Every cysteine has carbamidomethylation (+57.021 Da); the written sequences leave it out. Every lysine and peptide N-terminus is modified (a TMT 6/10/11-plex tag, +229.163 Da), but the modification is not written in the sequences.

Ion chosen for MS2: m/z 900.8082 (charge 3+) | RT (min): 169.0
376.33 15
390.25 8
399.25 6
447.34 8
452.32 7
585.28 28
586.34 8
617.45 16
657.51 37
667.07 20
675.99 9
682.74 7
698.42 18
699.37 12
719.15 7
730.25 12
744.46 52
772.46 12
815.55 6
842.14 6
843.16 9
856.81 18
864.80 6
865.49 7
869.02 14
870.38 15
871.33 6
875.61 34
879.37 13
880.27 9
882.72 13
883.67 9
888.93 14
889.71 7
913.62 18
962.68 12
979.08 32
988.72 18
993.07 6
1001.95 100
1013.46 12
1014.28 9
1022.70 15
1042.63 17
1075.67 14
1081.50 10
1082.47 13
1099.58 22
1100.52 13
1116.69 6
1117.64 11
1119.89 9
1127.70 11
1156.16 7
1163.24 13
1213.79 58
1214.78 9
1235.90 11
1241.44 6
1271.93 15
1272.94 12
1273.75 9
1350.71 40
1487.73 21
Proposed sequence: CINPTFICDHPQIMSPLAK (99%)
Mods: only the fixed ones; Mass error: +0.9 ppm; Intensity explained: 52%; Bond coverage: 15 of 18; Protein's organism: Homo sapiens; Order not fixed by the main ion series: P4-T5, C8-D9, P16-L17
Fragment annotation: 376.33 = y1 | 390.25 = b1 | 447.34 = y2 | 617.45 = b3 | 657.51 = y4 | 667.07 = b9-H2O(2+) or y10-H2O(2+) | 675.99 = y10(2+) or b9(2+) | 744.46 = y5 or b10(2+) | 815.55 = b5 | 870.38 = y13(2+) | 875.61 = y6 | 913.62 = b13(2+) | 962.68 = b6 | 979.08 = b14(2+) | 988.72 = y7 | 1022.70 = b15(2+) | 1042.63 = y16(2+) | 1075.67 = b7 | 1099.58 = y17(2+) | 1116.69 = y8 | 1127.70 = b17(2+) | 1156.16 = y18(2+) | 1163.24 = b18(2+) | 1213.79 = y9 | 1214.78 = y9 M+1 | 1350.71 = b9 | 1487.73 = b10

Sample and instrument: The sample was obtained from Homo sapiens. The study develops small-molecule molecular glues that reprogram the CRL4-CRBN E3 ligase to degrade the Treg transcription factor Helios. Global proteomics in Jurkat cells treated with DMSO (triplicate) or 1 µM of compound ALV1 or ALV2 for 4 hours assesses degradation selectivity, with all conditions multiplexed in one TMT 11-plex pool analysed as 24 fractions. Experimental condition: run type: fraction series; strain: Jurkat; material: cells; health: T-cell acute lymphoblastic leukemia cell line; time: 4 hours; tmt channels: vehicle (DMSO) x3, ALV1 1 µM, ALV2 1 µM; fraction: 22. The sample was digested using trypsin. The measurements used Orbitrap Fusion Lumos as the mass spectrometer and CID for fragmentation. Fragments were measured at unit resolution, so match them within 0.5 m/z.